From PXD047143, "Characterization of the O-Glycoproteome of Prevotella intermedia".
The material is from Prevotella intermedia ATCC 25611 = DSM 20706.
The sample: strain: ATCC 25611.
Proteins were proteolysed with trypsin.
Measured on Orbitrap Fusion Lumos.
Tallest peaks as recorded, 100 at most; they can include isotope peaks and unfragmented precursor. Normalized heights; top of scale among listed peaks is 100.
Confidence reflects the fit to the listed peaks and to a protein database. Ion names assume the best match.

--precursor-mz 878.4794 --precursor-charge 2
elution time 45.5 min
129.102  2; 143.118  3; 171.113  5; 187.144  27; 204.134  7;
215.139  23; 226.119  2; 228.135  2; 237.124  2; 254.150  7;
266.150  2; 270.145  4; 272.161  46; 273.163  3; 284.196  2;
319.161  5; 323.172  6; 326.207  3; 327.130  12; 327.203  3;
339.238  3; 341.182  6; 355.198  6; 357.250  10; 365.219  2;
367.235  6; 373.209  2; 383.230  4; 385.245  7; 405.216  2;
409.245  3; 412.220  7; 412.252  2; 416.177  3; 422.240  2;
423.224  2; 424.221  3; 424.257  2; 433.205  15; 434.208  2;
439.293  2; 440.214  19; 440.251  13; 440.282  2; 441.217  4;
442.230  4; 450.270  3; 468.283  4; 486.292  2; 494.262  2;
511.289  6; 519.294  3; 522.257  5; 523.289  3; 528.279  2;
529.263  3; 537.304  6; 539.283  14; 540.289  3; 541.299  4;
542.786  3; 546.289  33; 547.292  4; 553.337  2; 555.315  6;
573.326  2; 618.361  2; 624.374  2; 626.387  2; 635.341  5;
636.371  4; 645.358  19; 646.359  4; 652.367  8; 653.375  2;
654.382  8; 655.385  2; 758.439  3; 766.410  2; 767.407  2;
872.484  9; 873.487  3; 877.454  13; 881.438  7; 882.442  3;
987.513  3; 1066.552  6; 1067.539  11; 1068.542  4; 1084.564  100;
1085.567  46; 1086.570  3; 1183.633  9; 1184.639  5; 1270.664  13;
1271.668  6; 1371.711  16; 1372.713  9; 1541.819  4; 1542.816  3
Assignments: 129.102: y1-H2O | 143.118: int. LG-CO | 171.113: int. LG | 187.144: a2 | 204.134: y2 | 215.139: b2 | 228.135: int. NI | 254.150: b3-H2O | 272.161: b3 | 273.163: b3+i | 284.196: int. LGL | 319.161: y3 | 327.130: int. PDN | 327.203: int. NIV | 357.250: a4 | 367.235: b4-H2O | 385.245: b4 | 416.177: y4-NH3 | 433.205: y4 | 434.208: y4+i | 440.214: int. PDNI | 441.217: int. PDNI+i | 442.230: int. DNIV | 468.283: b5-H2O | 486.292: b5 | 494.262: y9^2 | 529.263: y5-NH3 | 539.283: int. PDNIV | 540.289: int. PDNIV+i | 542.786: y10^2 | 546.289: y5 | 547.292: y5+i | 555.315: b6-H2O | 573.326: b6 | 645.358: y6 | 646.359: y6+i | 652.367: int. PDNIVL | 653.375: int. PDNIVL+i | 654.382: b7-H2O | 655.385: b7-H2O+i | 758.439: y7 | 872.484: y8 | 873.487: y8+i | 987.513: y9 | 1066.552: y10-H2O | 1067.539: y10-NH3 | 1068.542: y10-NH3+i | 1084.564: y10 | 1085.567: y10+i | 1086.570: y10+2i | 1183.633: y11 | 1184.639: y11+i | 1270.664: y12 | 1271.668: y12+i | 1371.711: y13 | 1372.713: y13+i | 1541.819: y15 | 1542.816: y15+i
Call: TLGLTSVPDNIVLNN[Deamidated]GK - confident, 99%
Mods: deamidation on N15; Calculated mass: 1754.9414 Da; Mass error: +1.6 ppm; Bonds covered: 14 of 16; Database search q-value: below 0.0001; Neutral mass: 1754.944 Da; Order not fixed by the main ion series: T1-L2, G16-K17